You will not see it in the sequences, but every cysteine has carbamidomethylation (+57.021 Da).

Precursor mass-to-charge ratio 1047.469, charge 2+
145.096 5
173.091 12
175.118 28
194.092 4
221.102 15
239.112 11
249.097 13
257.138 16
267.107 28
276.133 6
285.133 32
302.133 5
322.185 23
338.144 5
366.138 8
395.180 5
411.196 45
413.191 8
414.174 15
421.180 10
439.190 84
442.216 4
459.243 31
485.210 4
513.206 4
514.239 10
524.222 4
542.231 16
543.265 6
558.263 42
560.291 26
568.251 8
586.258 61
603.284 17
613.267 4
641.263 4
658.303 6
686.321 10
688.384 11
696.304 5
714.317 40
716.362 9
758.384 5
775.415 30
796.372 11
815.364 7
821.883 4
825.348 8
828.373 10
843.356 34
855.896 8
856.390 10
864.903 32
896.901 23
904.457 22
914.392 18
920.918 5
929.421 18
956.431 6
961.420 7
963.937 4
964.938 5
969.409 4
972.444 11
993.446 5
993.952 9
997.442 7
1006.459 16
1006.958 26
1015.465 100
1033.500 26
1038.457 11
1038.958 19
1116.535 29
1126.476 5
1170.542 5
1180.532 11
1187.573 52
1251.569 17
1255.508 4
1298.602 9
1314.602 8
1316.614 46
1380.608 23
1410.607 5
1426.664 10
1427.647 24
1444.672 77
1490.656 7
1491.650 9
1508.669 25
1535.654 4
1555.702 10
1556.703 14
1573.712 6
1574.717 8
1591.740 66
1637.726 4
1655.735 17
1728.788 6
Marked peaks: 175.118 (y(1)) | 322.185 (y(2)) | 459.243 (y(3)) | 560.291 (y(4)) | 688.384 (y(5)) | 775.415 (y(6)) | 904.457 (y(7)) | 1033.500 (y(8)) | 1180.532 (y(9)) | 1251.569 (y(10)) | 1380.608 (y(11)) | 1508.669 (y(12)) | 1655.735 (y(13)) | 828.373 (y(13)++) | 896.901 (y(14)++) | 961.420 (y(15)++) | 173.091 (b(2)) | 302.133 (b(3)) | 439.190 (b(4)) | 586.258 (b(5)) | 714.317 (b(6)) | 843.356 (b(7)) | 914.392 (b(8)) | 442.216 (y(3)-NH3) | 543.265 (y(4)-NH3) | 758.384 (y(6)-NH3) | 1116.535 (y(9)-CH4SO) | 1187.573 (y(10)-CH4SO) | 1316.614 (y(11)-CH4SO) | 1444.672 (y(12)-CH4SO) | 1490.656 (y(12)-H2O) | 1491.650 (y(12)-NH3) | 1591.740 (y(13)-CH4SO) | 1637.726 (y(13)-H2O) | 796.372 (y(13)-CH4SO++) | 1728.788 (y(14)-CH4SO) | 864.903 (y(14)-CH4SO++) | 929.421 (y(15)-CH4SO++) | 421.180 (b(4)-H2O) | 568.251 (b(5)-H2O) | 696.304 (b(6)-H2O) | 825.348 (b(7)-H2O) | 1126.476 (b(10)-CH4SO) | 1255.508 (b(11)-CH4SO) | 145.096 (a(2)) | 411.196 (a(4)) | 558.263 (a(5)) | 686.321 (a(6)) | 815.364 (a(7)) | 1015.465 (precursor-CH4SO++) | 1038.457 (precursor-H2O++) | 1038.958 (precursor-NH3++) | 221.102 (int(TH-H2O)) | 239.112 (int(TH)) | 249.097 (int(EH-H2O)) | 257.138 (int(HF-CO)) | 267.107 (int(EH)) | 276.133 (int(FQ)) | 285.133 (int(HF)) | 338.144 (int(AEH)) | 413.191 (int(HFQ)) | 414.174 (int(EHF)) | 485.210 (int(AEHF)) | 542.231 (int(EHFQ))
Best candidate: TAEHFQEAM(+15.99)EESKTHFR, 99%
Mods: oxidation on M9 | Explained intensity: 82% | Protein: 45 kDa calcium-binding protein (SDF4, Q9BRK5) | Protein positions: 131-147 | Neutral mass: 2092.923 Da | Stretches of unproven order: T1-A2

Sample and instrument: The sample derives from Homo sapiens. Sample details: clinical group: histologically normal; time: fetal; material: testis; extract: basic reversed-phase peptide fractionation; method: basic reversed-phase fractionation, LTQ Orbitrap Elite; fraction: 24. Proteins were digested with trypsin. Fragmented by HCD.